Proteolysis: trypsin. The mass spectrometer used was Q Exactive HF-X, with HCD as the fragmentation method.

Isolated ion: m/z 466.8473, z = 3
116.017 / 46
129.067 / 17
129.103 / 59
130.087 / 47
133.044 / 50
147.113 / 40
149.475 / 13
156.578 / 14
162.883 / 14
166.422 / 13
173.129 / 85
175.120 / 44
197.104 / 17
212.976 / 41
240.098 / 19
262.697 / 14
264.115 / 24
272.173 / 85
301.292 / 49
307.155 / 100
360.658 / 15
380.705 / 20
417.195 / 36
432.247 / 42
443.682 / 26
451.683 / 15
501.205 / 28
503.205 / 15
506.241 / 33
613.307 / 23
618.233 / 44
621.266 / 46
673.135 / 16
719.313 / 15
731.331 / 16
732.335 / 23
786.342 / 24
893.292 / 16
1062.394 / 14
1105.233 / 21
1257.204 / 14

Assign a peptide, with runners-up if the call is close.
GREC(+57.02)DC(+57.02)DAQC(+57.02)K
Assignment confidence: confident, 99%

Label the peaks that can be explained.
129.103 is y1-H2O, 130.087 is y1-NH3, 133.044 is immonium C(cam), 147.113 is y1, 197.104 is b2-NH3, 417.195 is y3-H2O, 503.205 is b4, 506.241 is y4, 618.233 is b5, 621.266 is y5, 893.292 is b7